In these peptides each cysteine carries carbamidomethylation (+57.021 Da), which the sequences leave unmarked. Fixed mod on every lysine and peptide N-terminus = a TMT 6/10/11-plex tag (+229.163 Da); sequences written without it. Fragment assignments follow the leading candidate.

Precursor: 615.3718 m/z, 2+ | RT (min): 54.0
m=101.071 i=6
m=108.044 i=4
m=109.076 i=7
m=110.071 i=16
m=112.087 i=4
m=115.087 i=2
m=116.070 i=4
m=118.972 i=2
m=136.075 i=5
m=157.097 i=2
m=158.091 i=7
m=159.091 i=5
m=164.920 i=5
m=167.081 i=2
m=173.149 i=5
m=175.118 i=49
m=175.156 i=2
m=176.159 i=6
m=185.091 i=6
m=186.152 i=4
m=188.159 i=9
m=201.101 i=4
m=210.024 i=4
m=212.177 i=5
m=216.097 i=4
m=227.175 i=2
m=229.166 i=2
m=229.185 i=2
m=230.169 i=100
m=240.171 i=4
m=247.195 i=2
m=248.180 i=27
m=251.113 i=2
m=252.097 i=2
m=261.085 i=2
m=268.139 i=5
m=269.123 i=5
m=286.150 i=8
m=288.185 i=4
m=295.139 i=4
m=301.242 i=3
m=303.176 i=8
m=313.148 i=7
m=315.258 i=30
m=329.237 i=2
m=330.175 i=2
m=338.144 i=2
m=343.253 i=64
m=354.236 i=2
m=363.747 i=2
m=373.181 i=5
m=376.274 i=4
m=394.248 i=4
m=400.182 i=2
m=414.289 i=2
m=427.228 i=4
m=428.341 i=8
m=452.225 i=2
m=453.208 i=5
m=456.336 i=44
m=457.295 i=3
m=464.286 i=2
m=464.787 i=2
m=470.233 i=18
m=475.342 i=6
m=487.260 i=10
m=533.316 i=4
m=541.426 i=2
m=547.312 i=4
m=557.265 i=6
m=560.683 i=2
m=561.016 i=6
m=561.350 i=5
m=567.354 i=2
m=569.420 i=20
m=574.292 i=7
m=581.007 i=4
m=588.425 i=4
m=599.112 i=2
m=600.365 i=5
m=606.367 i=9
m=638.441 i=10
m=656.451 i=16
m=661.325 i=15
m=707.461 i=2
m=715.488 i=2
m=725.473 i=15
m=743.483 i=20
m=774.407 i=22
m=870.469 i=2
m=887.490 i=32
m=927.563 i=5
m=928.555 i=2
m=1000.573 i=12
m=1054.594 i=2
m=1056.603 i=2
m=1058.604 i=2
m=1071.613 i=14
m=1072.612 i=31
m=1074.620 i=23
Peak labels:
- 101.071: immonium Q
- 112.087: immonium R-17
- 157.097: internal-SP-28
- 158.091: y1-17
- 167.081: internal-SP-18
- 175.118: y1
- 185.091: internal-SP
- 216.097: internal-SQ
- 227.175: internal-II
- 230.169: cleaved tag
- 286.150: y2-17
- 295.139: internal-PSQ-18
- 303.176: y2
- 313.148: internal-PSQ
- 315.258: a1
- 343.253: b1
- 373.181: y3-17
- 400.182: internal-SPSQ
- 428.341: a2
- 456.336: b2
- 470.233: y4-17
- 487.260: y4
- 541.426: a3
- 557.265: y5-17
- 569.420: b3
- 574.292: y5
- 606.367: precursor-18(2+)
- 638.441: b4-18
- 656.451: b4
- 661.325: y6
- 715.488: a5
- 725.473: b5-18
- 743.483: b5
- 774.407: y7
- 870.469: y8-17
- 887.490: y8
- 927.563: b7
Ranking:
1) LIISSPSQR	0.99
Molecular formula: C51[13C]4H97N14[15N]O16
Mass error: -4.2 ppm
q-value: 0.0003
From protein: Histone-lysine N-methyltransferase NSD3 (Nsd3, Q6P2L6)
Protein positions: 543-551
Stretches of unproven order: P6-S7

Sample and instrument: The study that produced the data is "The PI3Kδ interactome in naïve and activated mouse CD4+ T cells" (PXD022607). This sample is of Mus musculus origin. Sample conditions: material: CD4+ T cell blasts; extract: streptavidin affinity purification; mixed: p110δ-AviTag vs control pull-down, unstimulated vs TCR-stimulated. The sample was digested using trypsin. The spectra come from Q Exactive Plus, and fragmentation was by HCD.